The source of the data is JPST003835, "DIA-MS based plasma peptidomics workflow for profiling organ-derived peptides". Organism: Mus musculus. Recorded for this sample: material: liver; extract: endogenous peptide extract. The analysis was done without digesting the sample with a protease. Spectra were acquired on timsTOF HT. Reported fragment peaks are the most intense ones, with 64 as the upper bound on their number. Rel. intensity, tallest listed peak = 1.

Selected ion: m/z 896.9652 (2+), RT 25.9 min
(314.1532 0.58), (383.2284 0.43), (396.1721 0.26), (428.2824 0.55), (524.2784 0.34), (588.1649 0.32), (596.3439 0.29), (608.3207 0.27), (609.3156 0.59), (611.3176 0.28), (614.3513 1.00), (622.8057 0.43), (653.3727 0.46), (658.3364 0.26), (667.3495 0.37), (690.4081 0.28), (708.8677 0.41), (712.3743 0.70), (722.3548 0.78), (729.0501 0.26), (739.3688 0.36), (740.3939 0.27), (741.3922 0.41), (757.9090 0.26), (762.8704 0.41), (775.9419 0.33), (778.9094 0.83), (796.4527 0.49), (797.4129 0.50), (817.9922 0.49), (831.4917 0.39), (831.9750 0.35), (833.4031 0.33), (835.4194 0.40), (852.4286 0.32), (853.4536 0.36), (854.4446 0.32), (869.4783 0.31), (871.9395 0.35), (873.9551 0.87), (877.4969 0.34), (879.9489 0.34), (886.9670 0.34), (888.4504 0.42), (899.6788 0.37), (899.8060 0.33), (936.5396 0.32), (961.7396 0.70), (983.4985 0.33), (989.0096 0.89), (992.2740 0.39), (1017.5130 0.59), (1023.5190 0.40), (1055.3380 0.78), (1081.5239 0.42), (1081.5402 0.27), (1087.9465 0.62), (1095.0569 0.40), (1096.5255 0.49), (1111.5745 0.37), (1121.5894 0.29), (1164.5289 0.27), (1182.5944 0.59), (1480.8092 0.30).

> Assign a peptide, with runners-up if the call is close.
#1 AQNPLSQADRPHQLFA (prob. 99%)

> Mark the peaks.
[(524.2784, "b5"), (611.3176, "b6"), (658.3364, "b12^2"), (712.3743, "y6"), (722.3548, "b13^2"), (739.3688, "b7"), (740.3939, "y13^2"), (778.9094, "b14^2"), (797.4129, "y14^2"), (852.4286, "b15^2"), (888.4504, "precursor-17^2"), (983.4985, "y8"), (1081.5402, "b10"), (1182.5944, "y10")]

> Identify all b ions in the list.
b5, b6, b7, b10, b12, b13, b14 and b15.

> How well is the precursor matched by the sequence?
The m/z should be 896.9581 in theory, so the error is +7.9 ppm.

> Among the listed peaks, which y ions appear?
y6, y8, y10, y13 and y14.

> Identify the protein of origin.
Splicing factor 3B subunit 4 (Sf3b4, Q8QZY9), residues 197 to 212.